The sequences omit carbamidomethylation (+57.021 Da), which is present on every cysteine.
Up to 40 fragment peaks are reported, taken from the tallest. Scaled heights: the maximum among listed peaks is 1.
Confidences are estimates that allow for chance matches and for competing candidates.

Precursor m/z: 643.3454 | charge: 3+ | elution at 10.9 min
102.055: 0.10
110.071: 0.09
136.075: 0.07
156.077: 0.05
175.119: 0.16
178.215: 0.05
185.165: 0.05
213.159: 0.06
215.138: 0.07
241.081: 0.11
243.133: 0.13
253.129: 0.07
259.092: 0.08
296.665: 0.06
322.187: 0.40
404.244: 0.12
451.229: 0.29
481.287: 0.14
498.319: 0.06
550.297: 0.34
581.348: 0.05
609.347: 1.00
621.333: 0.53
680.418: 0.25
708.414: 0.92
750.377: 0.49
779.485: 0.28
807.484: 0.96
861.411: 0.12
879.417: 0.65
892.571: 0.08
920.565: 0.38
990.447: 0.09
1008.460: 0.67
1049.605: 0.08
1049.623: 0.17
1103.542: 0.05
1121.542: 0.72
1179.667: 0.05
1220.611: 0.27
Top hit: RPINQVVLEEEAVEFR, probability 99%
Modified residues: none | Error: -1.0 ppm | Matched intensity: 94% | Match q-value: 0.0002 | Stretches of unproven order: R1-N4
Ion assignments:
m/z 609.35: b_5
m/z 807.48: b_7
m/z 708.41: b_6
m/z 1121.54: y_9
m/z 1008.46: y_8
m/z 879.42: y_7
m/z 621.33: y_5
m/z 750.38: y_6
m/z 322.19: y_2
m/z 920.57: b_8
m/z 550.30: y_4
m/z 451.23: y_3
m/z 779.49: a_7
m/z 1220.61: y_10
m/z 680.42: a_6
m/z 175.12: y_1
m/z 481.29: b_4
m/z 243.13: internal LE
m/z 861.41: y_7-H2O
m/z 404.24: b_7^2
m/z 241.08: internal EE-H2O
m/z 102.06: imm. E
m/z 990.45: y_8-H2O
m/z 1049.61: b_9
m/z 259.09: internal EE
m/z 892.57: a_8
m/z 215.14: internal LE-CO
m/z 213.16: internal VL
m/z 296.67: b_5-NH3^2
m/z 1103.54: y_9-H2O
m/z 581.35: a_5
m/z 185.17: internal VL-CO

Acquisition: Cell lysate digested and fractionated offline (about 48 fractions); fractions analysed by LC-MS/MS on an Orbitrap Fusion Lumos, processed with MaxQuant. Proteins were subjected to digestion with trypsin. The data come from Orbitrap Fusion Lumos.